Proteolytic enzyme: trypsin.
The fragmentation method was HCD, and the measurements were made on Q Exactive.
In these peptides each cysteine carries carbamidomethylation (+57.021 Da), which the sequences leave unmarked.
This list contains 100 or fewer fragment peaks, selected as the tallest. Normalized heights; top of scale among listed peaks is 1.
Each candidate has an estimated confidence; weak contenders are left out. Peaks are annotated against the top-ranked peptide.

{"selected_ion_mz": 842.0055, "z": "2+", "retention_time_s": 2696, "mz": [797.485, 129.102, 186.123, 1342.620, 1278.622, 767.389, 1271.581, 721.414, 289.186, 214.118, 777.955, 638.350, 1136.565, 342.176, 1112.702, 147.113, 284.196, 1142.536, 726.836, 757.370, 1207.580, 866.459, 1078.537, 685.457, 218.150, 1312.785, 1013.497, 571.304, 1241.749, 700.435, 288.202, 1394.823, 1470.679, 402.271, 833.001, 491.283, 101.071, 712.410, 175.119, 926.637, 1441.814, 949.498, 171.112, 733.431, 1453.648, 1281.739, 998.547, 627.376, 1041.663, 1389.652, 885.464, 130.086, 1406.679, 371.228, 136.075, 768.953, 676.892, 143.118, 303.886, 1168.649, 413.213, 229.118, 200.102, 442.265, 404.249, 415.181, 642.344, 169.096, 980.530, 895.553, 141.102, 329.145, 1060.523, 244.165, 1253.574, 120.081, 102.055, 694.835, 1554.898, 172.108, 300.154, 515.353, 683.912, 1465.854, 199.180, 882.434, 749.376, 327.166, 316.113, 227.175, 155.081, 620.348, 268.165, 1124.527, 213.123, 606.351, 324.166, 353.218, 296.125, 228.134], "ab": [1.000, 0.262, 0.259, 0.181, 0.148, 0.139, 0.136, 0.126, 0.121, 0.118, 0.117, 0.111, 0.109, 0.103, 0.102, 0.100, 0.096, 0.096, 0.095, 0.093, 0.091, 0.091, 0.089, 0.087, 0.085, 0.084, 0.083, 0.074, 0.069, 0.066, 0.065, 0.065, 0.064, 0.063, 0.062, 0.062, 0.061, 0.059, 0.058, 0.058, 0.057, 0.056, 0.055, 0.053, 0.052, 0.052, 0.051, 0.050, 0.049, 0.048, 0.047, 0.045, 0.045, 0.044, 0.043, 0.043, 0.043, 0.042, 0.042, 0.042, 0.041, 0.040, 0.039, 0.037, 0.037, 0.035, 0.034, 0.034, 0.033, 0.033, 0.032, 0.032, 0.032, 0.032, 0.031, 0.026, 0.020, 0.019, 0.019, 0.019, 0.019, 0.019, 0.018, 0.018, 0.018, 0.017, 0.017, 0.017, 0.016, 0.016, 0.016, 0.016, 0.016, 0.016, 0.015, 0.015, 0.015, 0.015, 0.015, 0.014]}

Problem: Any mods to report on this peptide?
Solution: Negative.

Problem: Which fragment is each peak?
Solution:
147.113 y1 +K
218.150 y2 +A
289.186 y3 +A
402.271 y4 +L
515.353 y5 +L
685.457 y7 +GL
926.637 y9 +KI
1041.663 y10 +D
1112.702 y11 +A
1241.749 y12 +E
1312.785 y13 +A
1441.814 y14 +E
721.414 y14²⁺
1554.898 y15 +L
777.955 y15²⁺
371.228 b3 +KLE
442.265 b4 +A
571.304 b5 +E
642.344 b6 +A
757.370 b7 +D
885.464 b8 +K
998.547 b9 +I
1168.649 b11 +GL
1281.739 b12 +L
1394.823 b13 +L
1465.854 b14 +A
733.431 b14²⁺
768.953 b15²⁺ +A
129.102 y1-H2O
130.086 y1-NH3
712.410 y14-H2O²⁺
353.218 b3-H2O
980.530 b9-H2O
833.001 prec-H2O²⁺
284.196 int. IGL
316.113 int. EAD
102.055 imm E

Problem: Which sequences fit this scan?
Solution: KLEAEADKIGLLLAAK, probability 99%
Probable co-eluting peptide: NVQAEEM[+15.9949]VEFSSGLK (2+, m/z 842.40): b2 214.118, b3 342.176, y4 404.249, b4 413.213, y5 491.283, y6 638.350, y7 767.389, y8 866.459, y9 1013.497, y10 1142.536, y11 1271.581, y12 1342.620, y13 1470.679